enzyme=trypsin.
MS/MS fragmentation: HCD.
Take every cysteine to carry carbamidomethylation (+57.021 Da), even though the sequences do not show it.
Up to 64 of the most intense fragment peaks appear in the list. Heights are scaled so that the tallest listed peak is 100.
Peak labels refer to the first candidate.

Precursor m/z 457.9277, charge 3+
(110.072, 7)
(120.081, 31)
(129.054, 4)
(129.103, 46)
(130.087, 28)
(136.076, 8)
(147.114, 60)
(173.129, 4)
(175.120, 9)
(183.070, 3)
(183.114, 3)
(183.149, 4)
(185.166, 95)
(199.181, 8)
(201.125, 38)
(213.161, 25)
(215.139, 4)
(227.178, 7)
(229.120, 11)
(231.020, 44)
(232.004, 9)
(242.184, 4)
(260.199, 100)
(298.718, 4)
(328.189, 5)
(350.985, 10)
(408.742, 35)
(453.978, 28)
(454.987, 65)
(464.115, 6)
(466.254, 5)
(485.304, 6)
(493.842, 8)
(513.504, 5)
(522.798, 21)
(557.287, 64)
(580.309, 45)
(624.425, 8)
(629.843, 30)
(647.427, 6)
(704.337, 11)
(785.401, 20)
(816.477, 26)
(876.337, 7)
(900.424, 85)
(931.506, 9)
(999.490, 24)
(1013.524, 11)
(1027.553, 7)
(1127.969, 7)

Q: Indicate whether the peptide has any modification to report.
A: Modifications to report: none.

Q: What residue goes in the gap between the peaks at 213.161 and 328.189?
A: The gap equals 115.028 and corresponds to aspartate (D), which has a residue mass of 115.027.

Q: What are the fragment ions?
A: 147.114 is y1, 260.199 is y2, 816.477 is y6, 408.742 is y6^2, 931.506 is y7, 466.254 is y7^2, 522.798 is y8^2, 580.309 is y9^2, 629.843 is y10^2, 213.161 is b2, 328.189 is b3, 129.103 is y1-H2O, 130.087 is y1-NH3, 1027.553 is y8-NH3, 185.166 is a2, 201.125 is int DL-CO, 229.120 is int DL, 557.287 is int DWRV

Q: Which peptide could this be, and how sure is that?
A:
- LVDLDWRVDIK [99%]

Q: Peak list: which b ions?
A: b2 and b3.

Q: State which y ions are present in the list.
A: y1, y2, y6, y7, y8, y9 and y10.

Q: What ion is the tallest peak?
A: m/z 260.199 is y2: the last 2 residues (IK), charge 1+.

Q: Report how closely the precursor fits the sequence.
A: The expected m/z is 457.9259, making the error +4.0 ppm.